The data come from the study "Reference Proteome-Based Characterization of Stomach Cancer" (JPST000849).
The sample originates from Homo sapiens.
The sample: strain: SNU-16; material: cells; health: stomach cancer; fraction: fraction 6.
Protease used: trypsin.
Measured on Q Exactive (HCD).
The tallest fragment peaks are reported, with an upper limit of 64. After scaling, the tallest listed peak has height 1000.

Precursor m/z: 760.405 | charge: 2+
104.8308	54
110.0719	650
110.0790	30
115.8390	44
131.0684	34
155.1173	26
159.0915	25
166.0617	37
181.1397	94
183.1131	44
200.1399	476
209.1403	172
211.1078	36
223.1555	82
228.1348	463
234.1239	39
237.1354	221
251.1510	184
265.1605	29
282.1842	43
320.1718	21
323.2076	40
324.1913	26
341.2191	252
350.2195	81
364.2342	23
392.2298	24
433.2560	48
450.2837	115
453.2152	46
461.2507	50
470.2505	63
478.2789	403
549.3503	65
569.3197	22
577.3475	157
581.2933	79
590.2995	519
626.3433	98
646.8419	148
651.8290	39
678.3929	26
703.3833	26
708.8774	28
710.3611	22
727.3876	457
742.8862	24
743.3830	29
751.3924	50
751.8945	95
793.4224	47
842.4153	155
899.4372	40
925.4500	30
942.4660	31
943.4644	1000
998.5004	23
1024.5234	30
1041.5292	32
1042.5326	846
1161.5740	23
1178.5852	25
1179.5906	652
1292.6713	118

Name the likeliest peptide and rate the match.
NLLHVTDTGVGMTR(+6)
P(correct): 0.99
Could also be: nothing close

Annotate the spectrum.
y1 181.1397
y2 282.1842
y4 470.2505
y5 569.3197
y6 626.3433
y7 727.3876
y8 842.4153
y9 943.4644
y10 1042.5326
y11 1179.5906
y11 2+ 590.2995
y12 1292.6713
y12 2+ 646.8419
y13 2+ 703.3833
b2 228.1348
b3 341.2191
b4 478.2789
b5 577.3475
b6 678.3929
b7 793.4224
y2-NH3 265.1605
y7-NH3 710.3611
y9-H2O 925.4500
y10-H2O 1024.5234
y11-H2O 1161.5740
y11-H2O 2+ 581.2933
b2-NH3 211.1078
b3-H2O 323.2076
b3-NH3 324.1913
b4-NH3 461.2507
a2 200.1399
a4 450.2837
a5 549.3503
precursor-NH3 2+ 751.8945
internal HV-CO 209.1403
internal LH-CO 223.1555
internal HV 237.1354
internal LH 251.1510
internal LHV 350.2195
internal LLH 364.2342
immonium H 110.0719

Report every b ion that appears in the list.
b2, b3, b4, b5, b6 and b7.

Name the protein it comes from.
Endoplasmin (HSP90B1, P14625), residues 143 to 156.

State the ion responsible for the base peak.
What appears at m/z 943.4644 is y9, namely the last 9 residues (TDTGVGMTR), charge 1+.